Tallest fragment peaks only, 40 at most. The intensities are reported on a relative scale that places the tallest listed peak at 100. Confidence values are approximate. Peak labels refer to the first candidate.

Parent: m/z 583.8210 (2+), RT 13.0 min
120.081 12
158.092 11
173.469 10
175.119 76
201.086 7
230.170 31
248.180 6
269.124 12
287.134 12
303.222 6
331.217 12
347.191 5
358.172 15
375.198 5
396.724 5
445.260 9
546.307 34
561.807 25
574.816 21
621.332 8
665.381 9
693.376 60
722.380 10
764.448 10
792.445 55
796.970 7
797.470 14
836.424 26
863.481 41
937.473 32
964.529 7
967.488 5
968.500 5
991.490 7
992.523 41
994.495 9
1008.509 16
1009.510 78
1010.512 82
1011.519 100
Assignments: y1 +R at 175.119, y3 +AE at 375.198, y5 +FV at 621.332, y6 +T at 722.380, y7 +N at 836.424, b1 +(tmt)-T at 331.217, b2 +N at 445.260, b3 +T at 546.307, b4 +F at 693.376, b5 +V at 792.445, b6 +A at 863.481, b7 +E at 992.523, y1-NH3 at 158.092, y2-NH3 at 287.134, y3-NH3 at 358.172, a1 at 303.222, a4 at 665.381, a5 at 764.448, a7 at 964.529, parent-H2O++ at 574.816, int AE at 201.086, Imm-F at 120.081, intact tag at 230.170
Proposed sequence: (tmt)-TNTFVAER
Certainty: 0.99
Modifications: a TMT 6/10/11-plex tag on the N-terminus | Calculated monoisotopic mass: 1165.6294 Da | Precursor error: -1.7 ppm | Bond coverage: 7 of 7 | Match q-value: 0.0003 | Protein match: RNB domain-containing protein (CTHT_0027950, G0S7F4) | Organism: Chaetomium thermophilum | Observed mass: 1165.627 Da

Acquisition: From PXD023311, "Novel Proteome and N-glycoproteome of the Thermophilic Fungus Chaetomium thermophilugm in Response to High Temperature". Source organism: Thermochaetoides thermophila. Experimental condition: strain: CGMCC 3.17990; material: mycelium; medium: CCM medium; time: 3 days growth; temperature: 30, 50 and 55 °C mixed in one TMT set; fraction: 1. Proteolytic enzyme: trypsin. Run on Q Exactive Plus, fragmented with HCD.